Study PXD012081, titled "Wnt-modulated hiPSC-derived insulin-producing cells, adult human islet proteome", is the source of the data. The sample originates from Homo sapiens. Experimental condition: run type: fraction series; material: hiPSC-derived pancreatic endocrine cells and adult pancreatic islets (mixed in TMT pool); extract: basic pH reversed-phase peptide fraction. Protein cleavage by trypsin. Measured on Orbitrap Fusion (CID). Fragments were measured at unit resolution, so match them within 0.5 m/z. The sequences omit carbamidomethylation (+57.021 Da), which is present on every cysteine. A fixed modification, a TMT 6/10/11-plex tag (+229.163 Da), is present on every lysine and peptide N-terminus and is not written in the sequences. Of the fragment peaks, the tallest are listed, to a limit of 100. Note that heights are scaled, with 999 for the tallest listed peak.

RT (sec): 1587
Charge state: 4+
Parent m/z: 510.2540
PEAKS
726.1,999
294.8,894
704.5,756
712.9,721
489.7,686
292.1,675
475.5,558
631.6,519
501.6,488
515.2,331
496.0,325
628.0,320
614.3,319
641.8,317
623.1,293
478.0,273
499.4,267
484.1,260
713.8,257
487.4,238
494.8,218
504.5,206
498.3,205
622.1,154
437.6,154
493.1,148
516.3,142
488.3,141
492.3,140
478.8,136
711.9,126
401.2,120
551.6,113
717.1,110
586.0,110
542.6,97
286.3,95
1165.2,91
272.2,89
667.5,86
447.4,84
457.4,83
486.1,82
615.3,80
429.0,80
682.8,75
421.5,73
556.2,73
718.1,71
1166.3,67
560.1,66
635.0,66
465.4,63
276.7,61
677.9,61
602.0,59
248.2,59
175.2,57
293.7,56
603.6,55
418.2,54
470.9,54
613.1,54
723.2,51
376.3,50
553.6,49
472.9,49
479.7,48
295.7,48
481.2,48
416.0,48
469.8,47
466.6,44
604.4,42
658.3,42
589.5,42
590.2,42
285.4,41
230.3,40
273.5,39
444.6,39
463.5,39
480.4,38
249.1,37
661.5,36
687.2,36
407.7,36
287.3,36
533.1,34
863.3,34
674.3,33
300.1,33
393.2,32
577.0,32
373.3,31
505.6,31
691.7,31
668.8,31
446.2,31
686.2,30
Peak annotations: 726.1 b10^2+, 294.8 y4^2+, 712.9 y10^2+, 475.5 y10^3+, 631.6 y9^2+, 515.2 b3, 614.3 b4, 487.4 a3, 494.8 y7^2+, 498.3 b3-17, 516.3 b3 isotope, 401.2 b2, 551.6 y8^2+, 717.1 b10-18^2+ or y5, 272.2 y2, 615.3 b4 isotope, 175.2 y1, 661.5 b9^2+, 373.3 a2
Rank 1: GNNVYCLDRECRPR (near certain)
PTMs: only the fixed ones
Molecular formula: C80[13C]4H137N28[15N]O26S2
Order taken from the database: G1-N2, D8-R9, C11-R12